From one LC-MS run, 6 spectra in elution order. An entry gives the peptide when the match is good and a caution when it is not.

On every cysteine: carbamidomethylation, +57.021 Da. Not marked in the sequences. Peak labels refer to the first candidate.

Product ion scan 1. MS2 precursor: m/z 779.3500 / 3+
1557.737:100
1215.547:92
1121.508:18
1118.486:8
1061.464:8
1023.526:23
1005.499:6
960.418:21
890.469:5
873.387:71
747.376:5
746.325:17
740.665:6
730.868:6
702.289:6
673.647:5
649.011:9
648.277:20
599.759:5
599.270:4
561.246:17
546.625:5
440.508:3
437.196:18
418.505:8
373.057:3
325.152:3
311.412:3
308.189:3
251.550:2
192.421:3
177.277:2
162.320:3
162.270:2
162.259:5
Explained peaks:
437.196: y7++
561.246: y4
599.270: y11-H2O++
599.759: y11-NH3++
648.277: y5
873.387: y7
960.418: y8
1023.526: b8-H3PO4
1061.464: y9
1118.486: y10
1121.508: b8
1215.547: y11
Hits:
1. KRYS(+79.97)YLTEPGTSPQSPCER	75%
2. KRYSYLT(+79.97)EPGTSPQSPCER	10%
The peaks do not settle the modification site.

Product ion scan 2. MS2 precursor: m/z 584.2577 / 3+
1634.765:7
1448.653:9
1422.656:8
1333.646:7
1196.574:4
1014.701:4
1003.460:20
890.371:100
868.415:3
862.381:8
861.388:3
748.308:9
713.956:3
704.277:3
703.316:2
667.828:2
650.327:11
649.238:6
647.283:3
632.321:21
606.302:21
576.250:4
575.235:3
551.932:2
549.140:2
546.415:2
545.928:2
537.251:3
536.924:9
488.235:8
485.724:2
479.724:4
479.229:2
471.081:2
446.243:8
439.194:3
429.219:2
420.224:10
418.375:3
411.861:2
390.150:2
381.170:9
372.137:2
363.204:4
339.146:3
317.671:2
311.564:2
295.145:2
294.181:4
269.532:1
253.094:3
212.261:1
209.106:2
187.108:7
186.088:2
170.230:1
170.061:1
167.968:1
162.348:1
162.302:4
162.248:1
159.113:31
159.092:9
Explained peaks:
159.092: immonium W
159.113: a2
186.088: AN internal
187.108: b2
253.094: DH internal
294.181: y2
363.204: y3-H3PO4
381.170: b7++
390.150: DHH internal
439.194: b4
576.250: b5
647.283: b6
650.327: y5-H3PO4
748.308: y5
861.388: y6
862.381: a8
890.371: b8
1003.460: b9
Hits:
1. SVDHHANEIWTS(+79.97)FK	85%
2. SVDHHANEIWT(+79.97)SFK	15%
The peaks do not settle the modification site.
Monoisotopic mass: 1749.7512 Da

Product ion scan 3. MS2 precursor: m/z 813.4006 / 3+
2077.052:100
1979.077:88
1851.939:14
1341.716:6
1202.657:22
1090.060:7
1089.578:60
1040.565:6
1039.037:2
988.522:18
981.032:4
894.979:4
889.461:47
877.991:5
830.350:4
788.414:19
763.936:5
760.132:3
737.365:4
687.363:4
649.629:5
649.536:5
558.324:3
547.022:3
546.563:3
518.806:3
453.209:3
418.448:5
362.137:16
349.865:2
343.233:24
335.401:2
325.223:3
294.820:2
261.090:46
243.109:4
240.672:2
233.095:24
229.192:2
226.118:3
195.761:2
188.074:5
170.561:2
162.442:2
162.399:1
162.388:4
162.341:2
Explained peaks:
226.118: PQ internal
233.095: a2
261.090: b2
325.223: y3-H2O
343.233: y3
362.137: b3
558.324: y5
687.363: y6
763.936: y14++
788.414: y7
889.461: y8
988.522: y9
1039.037: y19++
1040.565: y20-H3PO4++
1089.578: y10
1202.657: y11
1851.939: y17
1979.077: y19-H3PO4
2077.052: y19
Hits:
1. METPQSAS(+79.97)PVKITVTTESQPVK	80%
2. METPQS(+79.97)ASPVKITVTTESQPVK	15%
The peaks do not settle the modification site.

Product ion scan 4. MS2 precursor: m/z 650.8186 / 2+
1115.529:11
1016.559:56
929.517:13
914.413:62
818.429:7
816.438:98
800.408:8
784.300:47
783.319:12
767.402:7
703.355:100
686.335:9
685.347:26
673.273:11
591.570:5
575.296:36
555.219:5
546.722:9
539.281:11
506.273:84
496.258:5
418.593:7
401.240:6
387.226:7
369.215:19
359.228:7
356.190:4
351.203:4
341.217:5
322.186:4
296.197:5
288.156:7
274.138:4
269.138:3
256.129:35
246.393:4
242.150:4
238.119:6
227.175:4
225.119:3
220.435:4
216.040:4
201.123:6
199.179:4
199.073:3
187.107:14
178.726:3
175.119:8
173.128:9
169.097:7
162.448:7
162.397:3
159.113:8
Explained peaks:
159.113: a2
169.097: b2-H2O
173.128: SL-CO internal
175.119: y1
187.107: b2
199.179: LL-CO internal
201.123: SL internal
227.175: LL internal
242.150: LQ internal
256.129: b3-H2O
274.138: b3
288.156: SSL internal
322.186: y2
359.228: a4
369.215: b4-H2O
387.226: b4
401.240: SSLL internal
506.273: y4
575.296: y5-H3PO4
673.273: y5
703.355: y6-H3PO4
783.319: y6-H2O
784.300: y6-NH3
816.438: y7-H3PO4
914.413: y7
929.517: y8-H3PO4
1016.559: y9-H3PO4
Hits:
1. VSSLLQS(+79.97)PSFR	99%
Monoisotopic mass: 1299.6224 Da
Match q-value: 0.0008

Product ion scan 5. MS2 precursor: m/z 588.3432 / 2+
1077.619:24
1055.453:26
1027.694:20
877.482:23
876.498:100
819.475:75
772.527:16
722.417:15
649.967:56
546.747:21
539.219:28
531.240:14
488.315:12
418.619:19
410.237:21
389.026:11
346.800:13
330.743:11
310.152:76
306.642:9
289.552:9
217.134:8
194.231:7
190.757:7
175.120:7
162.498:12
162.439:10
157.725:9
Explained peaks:
175.120: y1
410.237: y7++
488.315: y4
722.417: y6
819.475: y7
876.498: y8
Hits:
1. VSLGPFSLLSR	99%
Monoisotopic mass: 1174.6710 Da
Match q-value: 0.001

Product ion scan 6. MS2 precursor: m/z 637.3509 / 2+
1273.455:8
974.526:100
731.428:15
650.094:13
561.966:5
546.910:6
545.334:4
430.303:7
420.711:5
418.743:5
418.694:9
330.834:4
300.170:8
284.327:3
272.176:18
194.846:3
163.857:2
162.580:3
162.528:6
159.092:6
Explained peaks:
159.092: immonium W
272.176: a2
300.170: b2
430.303: y4
545.334: y5
731.428: y7
974.526: y9
Hits:
1. LWGWSVDGLLK	90%
Monoisotopic mass: 1272.6867 Da
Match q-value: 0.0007

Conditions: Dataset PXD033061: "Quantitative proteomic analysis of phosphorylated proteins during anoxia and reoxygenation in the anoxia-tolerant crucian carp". Derived from Carassius carassius. The protein sample was treated with trypsin for digestion. Note that the instrument was Q Exactive.